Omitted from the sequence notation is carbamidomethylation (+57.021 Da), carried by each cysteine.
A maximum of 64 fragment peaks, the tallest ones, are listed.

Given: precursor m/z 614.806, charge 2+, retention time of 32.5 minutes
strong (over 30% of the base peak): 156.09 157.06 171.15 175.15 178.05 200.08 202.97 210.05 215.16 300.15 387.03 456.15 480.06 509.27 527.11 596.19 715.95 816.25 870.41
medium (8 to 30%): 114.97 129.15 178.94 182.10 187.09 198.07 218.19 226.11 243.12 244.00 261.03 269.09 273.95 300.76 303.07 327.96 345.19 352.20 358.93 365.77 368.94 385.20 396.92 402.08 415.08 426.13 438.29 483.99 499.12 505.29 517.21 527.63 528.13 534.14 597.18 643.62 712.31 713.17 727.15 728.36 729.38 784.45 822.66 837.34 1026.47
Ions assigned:
171.15  b2
202.97  y2
273.95  y3
300.15  b3
385.20  a4 or y4-NH3
402.08  y4
499.12  y5-H2O
517.21  y5
712.31  b7
729.38  y7
816.25  y8
1026.47  b10
Rank 1: IGELSPDDKAPS
Estimated confidence: secure, 99%
Competing matches: -
Modifications: none; Share of listed intensity explained: 22%; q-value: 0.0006; Residues whose order the peaks leave open: I1-G2, P6-D7, P11-S12

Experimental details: The enzyme used for digestion was trypsin. Ion dissociation was performed by HCD. Low-resolution MS/MS; allow 0.5 m/z on fragment masses.